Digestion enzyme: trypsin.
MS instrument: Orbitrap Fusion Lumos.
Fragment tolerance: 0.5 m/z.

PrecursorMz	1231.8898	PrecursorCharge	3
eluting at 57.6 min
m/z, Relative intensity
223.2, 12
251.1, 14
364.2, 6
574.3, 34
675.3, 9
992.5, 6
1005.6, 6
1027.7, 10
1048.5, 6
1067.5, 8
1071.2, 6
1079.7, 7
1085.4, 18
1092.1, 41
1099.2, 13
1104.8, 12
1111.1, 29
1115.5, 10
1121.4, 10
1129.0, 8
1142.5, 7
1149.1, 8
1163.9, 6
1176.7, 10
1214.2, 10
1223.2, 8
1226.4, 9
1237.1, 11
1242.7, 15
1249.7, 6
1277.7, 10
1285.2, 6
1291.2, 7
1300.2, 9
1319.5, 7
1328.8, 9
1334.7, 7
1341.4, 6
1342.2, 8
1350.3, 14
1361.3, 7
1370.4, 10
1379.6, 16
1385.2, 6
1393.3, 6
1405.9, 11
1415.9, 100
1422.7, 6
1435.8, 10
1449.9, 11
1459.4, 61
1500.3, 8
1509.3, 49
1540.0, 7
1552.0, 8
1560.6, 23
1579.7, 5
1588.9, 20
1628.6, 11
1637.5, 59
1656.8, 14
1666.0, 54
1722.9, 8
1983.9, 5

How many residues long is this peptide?
Residue count: 35.

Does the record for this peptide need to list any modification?
Nope.

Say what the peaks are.
223.2 [a2]; 251.1 [b2]; 364.2 [b3]; 574.3 [y5]; 675.3 [y6]; 992.5 [y18(2+)]; 1027.7 [y19(2+)]; 1092.1 [y31(3+)]; 1111.1 [y32(3+)]; 1115.5 [y10]; 1121.4 [y21(2+)]; 1237.1 [y23(2+)]; 1334.7 [b13-H2O]; 1415.9 [y26(2+)]; 1422.7 [y13]; 1459.4 [y27(2+)]; 1509.3 [y28(2+)]; 1560.6 [b30(2+) or y29(2+)]; 1579.7 [y30-H2O(2+)]; 1588.9 [y30(2+)]; 1637.5 [y31(2+)]; 1656.8 [y15]; 1666.0 [y32(2+)]; 1983.9 [y18]

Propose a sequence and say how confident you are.
SYLGPGTTSPMEMTSVANGRFSSGYHMATTPESEL
Estimated confidence: firm
Other possibilities: -

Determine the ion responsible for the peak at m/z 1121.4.
At m/z 1121.4: y21(2+), corresponding to the last 21 residues (SVANGRFSSGYHMATTPESEL), charge 2+.

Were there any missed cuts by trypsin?
1, namely after R20.

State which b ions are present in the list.
b2 and b3.

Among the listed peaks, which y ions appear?
y5, y6, y10, y13, y15, y18, y19, y21, y23, y26, y27, y28, y30, y31 and y32.